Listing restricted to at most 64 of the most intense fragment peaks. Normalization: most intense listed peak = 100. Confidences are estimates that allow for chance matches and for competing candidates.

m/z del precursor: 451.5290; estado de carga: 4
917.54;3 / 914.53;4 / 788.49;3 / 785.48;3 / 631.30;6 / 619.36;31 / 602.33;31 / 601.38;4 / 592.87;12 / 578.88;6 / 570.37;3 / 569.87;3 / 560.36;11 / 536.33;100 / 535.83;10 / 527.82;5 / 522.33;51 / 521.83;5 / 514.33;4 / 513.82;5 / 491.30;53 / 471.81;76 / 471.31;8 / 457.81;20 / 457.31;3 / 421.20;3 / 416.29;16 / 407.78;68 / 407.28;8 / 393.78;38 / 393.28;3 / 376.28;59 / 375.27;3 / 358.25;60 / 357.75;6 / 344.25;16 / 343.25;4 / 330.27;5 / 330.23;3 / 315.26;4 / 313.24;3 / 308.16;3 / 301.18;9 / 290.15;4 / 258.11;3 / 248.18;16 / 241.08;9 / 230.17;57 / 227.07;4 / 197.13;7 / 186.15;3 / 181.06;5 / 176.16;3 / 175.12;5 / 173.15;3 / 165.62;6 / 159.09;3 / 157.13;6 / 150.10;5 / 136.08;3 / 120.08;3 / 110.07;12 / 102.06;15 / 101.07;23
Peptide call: [+229.1629]-QK[+229.1629]VQELQDK[+229.1629]
Confidence: 0.99
Runners-up: none found
PTMs: a TMT 6/10/11-plex tag on the N-terminus, a TMT 6/10/11-plex tag on K2 and a TMT 6/10/11-plex tag on K9 | Chemical formula: C71[13C]12H142N17[15N]3O23 | Share of listed intensity explained: 63% | Protein match: Apolipoprotein A-I (APOA1, P15497) | Residues: 155-163 | Species: Bos taurus | Precursor neutral mass: 1802.087 Da
Labelled peaks: y1 = 376.28, y2 = 491.30, y3 = 619.36, b2++ = 358.25, b3++ = 407.78, b4++ = 471.81, b5++ = 536.33, b6++ = 592.87, y3-NH3 = 602.33, y3-H2O++ = 301.18, b5-NH3++ = 527.82, a1 = 330.23, internal QE = 258.11, imm Q = 101.07, imm E = 102.06, cleaved tag = 230.17

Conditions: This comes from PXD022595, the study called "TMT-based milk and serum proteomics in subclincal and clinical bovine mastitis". Sample origin: Bos taurus. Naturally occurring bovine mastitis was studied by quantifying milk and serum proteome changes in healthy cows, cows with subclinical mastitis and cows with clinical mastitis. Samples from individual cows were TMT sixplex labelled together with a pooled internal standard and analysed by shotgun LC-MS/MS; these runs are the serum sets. Experimental condition: material: serum. Proteolysis was carried out with trypsin. MS/MS acquired on Q Exactive.